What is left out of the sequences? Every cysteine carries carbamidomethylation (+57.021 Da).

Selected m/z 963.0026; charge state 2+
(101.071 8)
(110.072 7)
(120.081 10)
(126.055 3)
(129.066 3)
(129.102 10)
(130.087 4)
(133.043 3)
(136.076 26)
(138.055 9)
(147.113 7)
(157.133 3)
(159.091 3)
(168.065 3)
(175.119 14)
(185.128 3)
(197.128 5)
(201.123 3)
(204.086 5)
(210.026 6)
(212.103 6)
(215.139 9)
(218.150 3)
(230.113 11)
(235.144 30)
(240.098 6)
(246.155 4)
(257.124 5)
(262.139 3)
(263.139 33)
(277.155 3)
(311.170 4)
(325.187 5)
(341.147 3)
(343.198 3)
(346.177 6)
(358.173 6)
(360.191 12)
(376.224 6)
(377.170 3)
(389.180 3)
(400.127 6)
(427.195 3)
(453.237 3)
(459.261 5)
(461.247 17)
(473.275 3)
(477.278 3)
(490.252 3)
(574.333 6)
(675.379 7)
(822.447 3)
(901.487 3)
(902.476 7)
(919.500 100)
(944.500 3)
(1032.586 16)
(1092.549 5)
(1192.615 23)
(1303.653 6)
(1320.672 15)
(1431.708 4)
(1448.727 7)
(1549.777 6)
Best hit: VYLTQQCIPFTISQAR 99%
Theoretical neutral mass: 1923.9877 Da; Observed mass: 1923.991 Da; Residues whose order the peaks leave open: V1-Y2, S13-Q14
Fragment annotation:
(101.071 8) immonium Q
(110.072 7) unassigned
(120.081 10) immonium F
(126.055 3) unassigned
(129.066 3) unassigned
(129.102 10) unassigned
(130.087 4) unassigned
(133.043 3) immonium C(cam)
(136.076 26) immonium Y
(138.055 9) unassigned
(147.113 7) unassigned
(157.133 3) unassigned
(159.091 3) unassigned
(168.065 3) unassigned
(175.119 14) y1
(185.128 3) unassigned
(197.128 5) LT-18 internal
(201.123 3) IS internal
(204.086 5) unassigned
(210.026 6) unassigned
(212.103 6) TQ-18 internal
(215.139 9) LT internal
(218.150 3) unassigned
(230.113 11) TQ internal
(235.144 30) a2
(240.098 6) unassigned
(246.155 4) y2
(257.124 5) QQ internal
(262.139 3) unassigned
(263.139 33) b2
(277.155 3) YL internal
(311.170 4) unassigned
(325.187 5) LTQ-18 internal
(341.147 3) unassigned
(343.198 3) LTQ internal
(346.177 6) PFT internal
(358.173 6) TQQ internal
(360.191 12) unassigned
(376.224 6) b3
(377.170 3) unassigned
(389.180 3) unassigned
(400.127 6) unassigned
(427.195 3) unassigned
(453.237 3) unassigned
(459.261 5) b4-18
(461.247 17) y4
(473.275 3) unassigned
(477.278 3) unassigned
(490.252 3) unassigned
(574.333 6) y5
(675.379 7) y6
(822.447 3) y7
(901.487 3) y8-18
(902.476 7) y8-17
(919.500 100) y8
(944.500 3) unassigned
(1032.586 16) y9
(1092.549 5) unassigned
(1192.615 23) y10
(1303.653 6) y11-17
(1320.672 15) y11
(1431.708 4) y12-17
(1448.727 7) y12
(1549.777 6) y13

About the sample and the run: The sample originates from Homo sapiens. Sample conditions: material: ejaculated spermatozoa. The peptides result from digestion with trypsin. Fragmentation | HCD.